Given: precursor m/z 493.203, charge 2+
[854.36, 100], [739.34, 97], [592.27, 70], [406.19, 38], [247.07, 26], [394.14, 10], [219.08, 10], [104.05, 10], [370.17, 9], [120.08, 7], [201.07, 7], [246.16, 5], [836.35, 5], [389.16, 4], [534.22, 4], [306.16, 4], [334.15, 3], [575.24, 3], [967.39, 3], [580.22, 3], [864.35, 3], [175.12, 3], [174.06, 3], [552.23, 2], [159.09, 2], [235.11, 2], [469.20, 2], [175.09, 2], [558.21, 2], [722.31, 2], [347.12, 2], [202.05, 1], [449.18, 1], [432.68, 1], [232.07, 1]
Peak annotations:
  175.12 y1
  246.16 y2
  406.19 y3
  592.27 y4
  739.34 y5
  370.17 y5++
  854.36 y6
  247.07 b2
  394.14 b3
  580.22 b4
  389.16 y3-NH3
  575.24 y4-NH3
  722.31 y5-NH3
  836.35 y6-H2O
  219.08 a2
  552.23 a4
  232.07 internal-C(cam)A
  306.16 internal-FW-CO
  334.15 internal-FW
  347.12 internal-WC(cam)
  449.18 internal-DFW
  104.05 M immonium
  120.08 F immonium
  159.09 W immonium
Sequence: MDFWC(cam)AR [0.99]
PTMs: carbamidomethylation on C5; Molecular formula: C43H60N12O11S2; Monoisotopic mass: 984.3946 Da; Neutral mass: 984.391 Da; Stretches of unproven order: none

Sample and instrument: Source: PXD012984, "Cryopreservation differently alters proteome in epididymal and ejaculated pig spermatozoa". The sample was taken from Sus scrofa domesticus. The sample: material: spermatozoa. The digesting enzyme was trypsin. The peptides were measured on TripleTOF 5600.